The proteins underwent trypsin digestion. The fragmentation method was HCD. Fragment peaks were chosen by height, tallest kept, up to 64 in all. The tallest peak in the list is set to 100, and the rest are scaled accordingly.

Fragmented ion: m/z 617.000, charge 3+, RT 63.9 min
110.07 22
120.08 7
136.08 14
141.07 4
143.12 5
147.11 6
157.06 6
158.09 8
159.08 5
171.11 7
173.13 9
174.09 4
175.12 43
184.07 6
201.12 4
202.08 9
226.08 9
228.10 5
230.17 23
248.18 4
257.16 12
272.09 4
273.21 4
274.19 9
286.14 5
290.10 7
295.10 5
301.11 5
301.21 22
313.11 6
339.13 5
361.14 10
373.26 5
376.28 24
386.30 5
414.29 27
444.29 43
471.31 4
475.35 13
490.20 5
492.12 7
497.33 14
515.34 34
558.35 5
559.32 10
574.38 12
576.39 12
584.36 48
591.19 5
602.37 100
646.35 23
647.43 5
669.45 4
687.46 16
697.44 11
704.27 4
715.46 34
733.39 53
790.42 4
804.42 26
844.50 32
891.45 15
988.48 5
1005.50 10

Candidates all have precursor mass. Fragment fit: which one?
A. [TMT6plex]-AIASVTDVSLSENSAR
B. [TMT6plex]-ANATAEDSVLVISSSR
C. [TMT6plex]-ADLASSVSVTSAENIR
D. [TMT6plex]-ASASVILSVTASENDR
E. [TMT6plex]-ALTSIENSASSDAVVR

Candidate E, [TMT6plex]-ALTSIENSASSDAVVR.

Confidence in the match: very high
Ions assigned:
internal-SA-H2O	141.07
internal-AV-CO	143.12
y1-NH3	158.09
internal-SA	159.08
internal-AV	171.11
internal-SI-CO	173.13
internal-NS-CO	174.09
y1	175.12
internal-NS-H2O	184.07
internal-SI	201.12
internal-NS	202.08
cleaved tag	230.17
y2-NH3	257.16
internal-SSD-H2O	272.09
a1	273.21
y2	274.19
internal-DAV	286.14
internal-SSD	290.10
b1	301.21
internal-ASSD	361.14
y3	373.26
a2	386.30
b2	414.29
y4	444.29
b3-H2O	497.33
b3	515.34
y5	559.32
a4	574.38
b4-H2O	584.36
b4	602.37
y6	646.35
a5	687.46
b5-H2O	697.44
b5	715.46
y7	733.39
y8	804.42
b6	844.50
y9	891.45
y10-NH3	988.48
y10	1005.50